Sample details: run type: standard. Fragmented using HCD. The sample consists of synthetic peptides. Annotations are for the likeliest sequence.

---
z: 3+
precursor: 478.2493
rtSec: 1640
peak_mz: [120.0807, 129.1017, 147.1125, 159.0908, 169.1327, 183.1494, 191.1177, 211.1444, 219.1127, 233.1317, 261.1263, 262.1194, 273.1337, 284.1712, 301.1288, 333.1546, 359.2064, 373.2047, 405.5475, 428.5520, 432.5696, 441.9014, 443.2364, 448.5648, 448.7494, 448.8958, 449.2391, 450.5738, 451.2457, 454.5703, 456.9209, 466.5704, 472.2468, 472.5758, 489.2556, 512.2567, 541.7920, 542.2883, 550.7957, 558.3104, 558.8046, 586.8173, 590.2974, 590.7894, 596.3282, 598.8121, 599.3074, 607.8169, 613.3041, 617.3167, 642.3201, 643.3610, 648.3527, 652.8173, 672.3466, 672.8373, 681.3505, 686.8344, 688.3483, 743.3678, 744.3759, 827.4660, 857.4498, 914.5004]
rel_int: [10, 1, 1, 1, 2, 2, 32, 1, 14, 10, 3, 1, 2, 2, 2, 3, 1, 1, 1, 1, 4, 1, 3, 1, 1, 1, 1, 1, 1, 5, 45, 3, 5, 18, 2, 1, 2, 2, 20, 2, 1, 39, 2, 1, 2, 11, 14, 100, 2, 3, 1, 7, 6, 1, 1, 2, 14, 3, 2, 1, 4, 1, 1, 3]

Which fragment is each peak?
147.1125  y1
284.1712  y2
827.4660  y7
914.5004  y8
550.7957  y9(2+)
607.8169  y10(2+)
405.5475  y10(3+)
681.3505  y11(2+)
454.5703  y11(3+)
219.1127  b2
333.1546  b3
129.1017  y1-H2O
448.7494  y8-H2O(2+)
449.2391  y8-NH3(2+)
541.7920  y9-H2O(2+)
598.8121  y10-H2O(2+)
599.3074  y10-NH3(2+)
672.3466  y11-H2O(2+)
672.8373  y11-NH3(2+)
191.1177  a2
472.2468  precursor-H2O(3+)
472.5758  precursor-NH3(3+)
262.1194  internal FN
273.1337  internal NW-CO
301.1288  internal NW
120.0807  imm. F
159.0908  imm. W

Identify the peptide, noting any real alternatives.
AFNWSSTLNKHK [very high, 99%]